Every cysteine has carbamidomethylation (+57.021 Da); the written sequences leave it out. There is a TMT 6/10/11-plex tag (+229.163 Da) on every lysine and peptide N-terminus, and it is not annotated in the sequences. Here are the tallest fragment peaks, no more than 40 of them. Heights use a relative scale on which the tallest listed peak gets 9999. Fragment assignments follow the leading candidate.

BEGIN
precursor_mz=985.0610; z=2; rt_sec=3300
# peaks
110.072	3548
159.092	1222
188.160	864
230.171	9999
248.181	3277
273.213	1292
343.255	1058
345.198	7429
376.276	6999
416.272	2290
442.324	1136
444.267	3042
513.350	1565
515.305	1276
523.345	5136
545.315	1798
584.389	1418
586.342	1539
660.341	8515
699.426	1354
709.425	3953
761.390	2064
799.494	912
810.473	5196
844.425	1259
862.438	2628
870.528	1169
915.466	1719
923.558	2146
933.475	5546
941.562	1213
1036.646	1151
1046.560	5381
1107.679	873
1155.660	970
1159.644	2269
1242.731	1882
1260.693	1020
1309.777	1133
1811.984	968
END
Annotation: 376.276 y1 +K, 523.345 y2 +F, 709.425 y3 +W, 810.473 y4 +T, 923.558 y5 +I, 1036.646 y6 +L, 1107.679 y7 +A, 1309.777 y9 +TT, 345.198 b1 +D, 444.267 b2 +V, 545.315 b3 +T, 660.341 b4 +D, 761.390 b5 +T, 862.438 b6 +T, 933.475 b7 +A, 1046.560 b8 +L, 1159.644 b9 +I, 1260.693 b10 +T, 844.425 b6-H2O, 915.466 b7-H2O, 416.272 a2, 159.092 immonium W, 230.171 tag ion
Peptide matches:
1) DVTDTTALITWFK: almost certain
PTMs: only the fixed ones; Chemical formula: C86[13C]8H147N17[15N]2O26; Precursor mass error: +5.1 ppm; Bonds covered: 12 of 12; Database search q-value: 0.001; Organism: Homo sapiens; Neutral mass: 1968.107 Da; Order not shown by the fragments: none

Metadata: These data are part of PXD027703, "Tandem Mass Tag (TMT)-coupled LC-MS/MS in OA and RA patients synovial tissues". Organism: Homo sapiens. Recorded for this sample: run type: fraction series; material: synovial tissue; mixed groups: rheumatoid arthritis pools and osteoarthritis pools; extract: high pH reversed-phase peptide fraction. The protease used was trypsin. The spectra come from Q Exactive, and fragmentation was by HCD.